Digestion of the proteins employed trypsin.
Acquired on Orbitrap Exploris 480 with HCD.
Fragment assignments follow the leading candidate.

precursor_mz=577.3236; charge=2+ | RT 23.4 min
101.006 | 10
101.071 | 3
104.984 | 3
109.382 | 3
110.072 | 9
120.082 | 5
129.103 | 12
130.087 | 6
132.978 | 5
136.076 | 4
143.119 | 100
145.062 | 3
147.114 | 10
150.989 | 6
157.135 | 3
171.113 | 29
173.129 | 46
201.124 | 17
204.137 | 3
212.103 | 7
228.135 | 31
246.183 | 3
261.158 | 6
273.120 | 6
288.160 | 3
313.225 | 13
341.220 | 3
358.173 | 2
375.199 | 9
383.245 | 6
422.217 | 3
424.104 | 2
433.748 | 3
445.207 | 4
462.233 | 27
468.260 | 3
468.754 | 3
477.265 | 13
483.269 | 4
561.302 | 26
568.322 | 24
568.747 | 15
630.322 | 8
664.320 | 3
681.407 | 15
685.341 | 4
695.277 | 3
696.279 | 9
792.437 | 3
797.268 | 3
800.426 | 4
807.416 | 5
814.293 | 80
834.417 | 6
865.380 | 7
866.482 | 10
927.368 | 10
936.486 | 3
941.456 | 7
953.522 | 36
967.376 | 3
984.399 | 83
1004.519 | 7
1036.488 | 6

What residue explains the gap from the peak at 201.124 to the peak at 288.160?
A gap of 87.036 fits serine (S), residue mass 87.032.

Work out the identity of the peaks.
| m/z | ion |
|---|---|
| 101.071 | Q immonium |
| 110.072 | H immonium |
| 129.103 | y1-H2O |
| 130.087 | y1-NH3 |
| 147.114 | y1 |
| 173.129 | a2 |
| 201.124 | b2 |
| 246.183 | y2 |
| 273.120 | int(SGQ) |
| 288.160 | b3 |
| 383.245 | y3 |
| 422.217 | int(GQHV) |
| 433.748 | y8++ |
| 468.260 | y9-H2O++ |
| 468.754 | y9-NH3++ |
| 477.265 | y9++ |
| 568.322 | y5 |
| 681.407 | y6 |
| 792.437 | y7-NH3 |
| 866.482 | y8 |
| 936.486 | y9-NH3 |
| 953.522 | y9 |

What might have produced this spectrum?
SLSGQIGQHVK
Confidence: 0.99
Not ruled out: none found

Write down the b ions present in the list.
b2 and b3.

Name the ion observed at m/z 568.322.
m/z 568.322 is identified as y5, representing the last 5 residues (GQHVK), charge 1+.

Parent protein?
HlyD family secretion protein (C3Y92_01720, A0A4P6HHR7, Solidesulfovibrio carbinolicus), residues 66 to 76.

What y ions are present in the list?
y1, y2, y3, y5, y6, y8 and y9.